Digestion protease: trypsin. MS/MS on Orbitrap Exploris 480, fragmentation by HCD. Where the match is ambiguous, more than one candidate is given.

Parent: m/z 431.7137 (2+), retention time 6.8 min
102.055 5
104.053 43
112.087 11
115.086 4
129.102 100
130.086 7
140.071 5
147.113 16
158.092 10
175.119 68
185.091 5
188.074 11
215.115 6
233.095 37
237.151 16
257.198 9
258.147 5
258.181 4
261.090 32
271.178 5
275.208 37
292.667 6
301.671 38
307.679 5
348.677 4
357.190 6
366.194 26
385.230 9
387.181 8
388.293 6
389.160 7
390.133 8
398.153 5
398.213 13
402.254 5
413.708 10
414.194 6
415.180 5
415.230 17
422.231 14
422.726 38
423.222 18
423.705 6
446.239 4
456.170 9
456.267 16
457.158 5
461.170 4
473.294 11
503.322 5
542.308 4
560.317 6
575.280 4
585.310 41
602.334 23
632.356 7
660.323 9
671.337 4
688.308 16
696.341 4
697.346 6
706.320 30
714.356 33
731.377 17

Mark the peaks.
175.12 -> y1, 402.25 -> y3, 473.29 -> y4, 237.15 -> y4++, 602.33 -> y5, 301.67 -> y5++, 731.38 -> y6, 366.19 -> y6++, 261.09 -> b2, 390.13 -> b3, 461.17 -> b4, 688.31 -> b6, 158.09 -> y1-NH3, 385.23 -> y3-NH3, 456.27 -> y4-NH3, 585.31 -> y5-NH3, 292.67 -> y5-H2O++, 714.36 -> y6-NH3, 357.19 -> y6-H2O++, 233.10 -> a2, 102.06 -> imm. E, 104.05 -> imm. M, 112.09 -> imm. R-NH3

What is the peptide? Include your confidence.
1. MEEAARR, near certain, 99%

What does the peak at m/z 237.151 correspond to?
mz=237.151; ion=y4++; description=the last 4 residues (AARR), charge 2+

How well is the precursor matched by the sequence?
The mass error is +0.2 ppm, as the calculated m/z is 431.7136.

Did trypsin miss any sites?
Yes; the enzyme missed 1, after R6.

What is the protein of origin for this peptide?
Uncharacterized protein (Amuc_1426, B2UKX5), residues 83 to 89.